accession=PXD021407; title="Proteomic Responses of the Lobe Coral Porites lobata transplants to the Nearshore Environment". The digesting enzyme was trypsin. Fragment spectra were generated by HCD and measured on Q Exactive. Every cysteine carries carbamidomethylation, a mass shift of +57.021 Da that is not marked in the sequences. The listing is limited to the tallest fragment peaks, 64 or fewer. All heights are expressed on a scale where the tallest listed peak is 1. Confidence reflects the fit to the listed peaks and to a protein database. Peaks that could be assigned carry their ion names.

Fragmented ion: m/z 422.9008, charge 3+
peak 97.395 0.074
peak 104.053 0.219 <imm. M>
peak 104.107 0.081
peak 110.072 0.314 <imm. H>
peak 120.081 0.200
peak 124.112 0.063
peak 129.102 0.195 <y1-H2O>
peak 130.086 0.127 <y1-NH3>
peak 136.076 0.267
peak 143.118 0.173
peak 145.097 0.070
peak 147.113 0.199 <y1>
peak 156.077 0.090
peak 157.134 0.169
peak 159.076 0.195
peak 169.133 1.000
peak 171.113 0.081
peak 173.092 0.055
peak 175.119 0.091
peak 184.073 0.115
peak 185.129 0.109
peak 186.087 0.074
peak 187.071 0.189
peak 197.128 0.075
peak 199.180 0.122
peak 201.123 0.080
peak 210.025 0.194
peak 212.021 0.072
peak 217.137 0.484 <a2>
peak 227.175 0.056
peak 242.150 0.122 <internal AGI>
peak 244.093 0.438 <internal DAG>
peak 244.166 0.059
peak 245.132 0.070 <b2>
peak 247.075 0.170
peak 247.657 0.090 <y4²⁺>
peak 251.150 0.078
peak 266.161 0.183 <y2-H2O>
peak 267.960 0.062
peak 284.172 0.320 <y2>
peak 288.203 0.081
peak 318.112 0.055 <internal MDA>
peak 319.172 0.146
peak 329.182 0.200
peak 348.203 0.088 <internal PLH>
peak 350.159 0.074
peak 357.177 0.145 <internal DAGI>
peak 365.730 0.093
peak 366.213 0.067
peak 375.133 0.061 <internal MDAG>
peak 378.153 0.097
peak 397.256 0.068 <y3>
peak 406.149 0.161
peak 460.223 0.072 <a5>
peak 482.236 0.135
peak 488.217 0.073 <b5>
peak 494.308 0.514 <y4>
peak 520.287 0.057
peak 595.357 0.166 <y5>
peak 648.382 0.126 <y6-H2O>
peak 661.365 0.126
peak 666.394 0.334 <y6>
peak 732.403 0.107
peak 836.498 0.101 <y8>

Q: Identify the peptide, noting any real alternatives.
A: LMDAGIATPLHK
Confidence: 0.99

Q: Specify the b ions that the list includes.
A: b2 and b5.

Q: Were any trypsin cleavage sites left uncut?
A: None.

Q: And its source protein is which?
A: phosphoenolpyruvate carboxykinase (GTP) (PLOB_00004381, A0ABN8QBF0), residues 56 to 67.